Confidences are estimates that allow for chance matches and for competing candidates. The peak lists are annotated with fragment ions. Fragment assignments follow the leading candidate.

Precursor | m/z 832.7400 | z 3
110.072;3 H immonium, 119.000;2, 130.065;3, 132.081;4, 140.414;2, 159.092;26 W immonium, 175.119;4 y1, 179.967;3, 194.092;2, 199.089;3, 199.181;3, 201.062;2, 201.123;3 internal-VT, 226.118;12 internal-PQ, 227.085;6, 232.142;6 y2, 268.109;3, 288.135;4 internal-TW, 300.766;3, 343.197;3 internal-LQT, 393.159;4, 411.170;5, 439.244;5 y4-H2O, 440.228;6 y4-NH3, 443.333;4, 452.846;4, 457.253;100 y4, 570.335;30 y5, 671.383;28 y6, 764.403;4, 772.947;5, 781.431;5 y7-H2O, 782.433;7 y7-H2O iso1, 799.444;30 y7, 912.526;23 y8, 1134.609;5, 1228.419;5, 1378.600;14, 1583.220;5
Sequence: AVTTLDGHGGQC[+57.0215]VTWLQTLPQGR via the M+1 peak
Confidence: 50%
Alternative assignments: AVTTLDGHGGQ[+0.9840]C[+57.0215]VTWLQTLPQGR, 40%
From protein: Guanine nucleotide-binding protein subunit beta-like protein 1 (GNB1L, Q9BYB4); Organism: Homo sapiens

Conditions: Organism: Homo sapiens. Protease: trypsin. The fragments were produced by HCD.